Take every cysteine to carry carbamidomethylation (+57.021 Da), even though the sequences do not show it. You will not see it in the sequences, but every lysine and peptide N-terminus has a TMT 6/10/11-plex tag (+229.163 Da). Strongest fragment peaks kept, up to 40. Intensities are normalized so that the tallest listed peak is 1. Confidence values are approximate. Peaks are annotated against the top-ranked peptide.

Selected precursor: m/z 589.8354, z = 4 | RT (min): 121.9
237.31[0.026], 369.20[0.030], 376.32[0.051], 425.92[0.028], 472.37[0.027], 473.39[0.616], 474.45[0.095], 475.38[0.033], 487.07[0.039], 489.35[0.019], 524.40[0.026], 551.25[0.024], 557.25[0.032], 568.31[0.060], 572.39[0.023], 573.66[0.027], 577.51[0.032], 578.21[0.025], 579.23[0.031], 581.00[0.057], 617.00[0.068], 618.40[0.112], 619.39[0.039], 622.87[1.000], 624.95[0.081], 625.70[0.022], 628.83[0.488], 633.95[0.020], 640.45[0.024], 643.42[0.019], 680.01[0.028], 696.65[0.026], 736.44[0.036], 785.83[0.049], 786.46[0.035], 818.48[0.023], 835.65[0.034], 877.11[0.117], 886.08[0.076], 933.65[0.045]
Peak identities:
y1	376.32
y2	473.39
y2 isotope	474.45
b4	618.40
b4 isotope	619.39
y9++	628.83
b10++	680.01
b11++	736.44
b13++	835.65
b14-H2O++	877.11
b14++	886.08
What it could be:
#1 VASMPQEEQELVVTIPK (90%)
Modifications: only the fixed ones; Intensity explained: 46%; From protein: Bromodomain-containing protein 2 (BRD2, P25440); Location: 177-193; Species: Homo sapiens; Neutral mass: 2355.312 Da; Order not fixed by the main ion series: V1-M4, P5-E8, Q9-E10

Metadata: The sample was taken from Homo sapiens. Proteins were digested with trypsin. Instrument used: Orbitrap Fusion Lumos. Fragmentation used: CID. Low-resolution MS/MS; allow 0.5 m/z on fragment masses.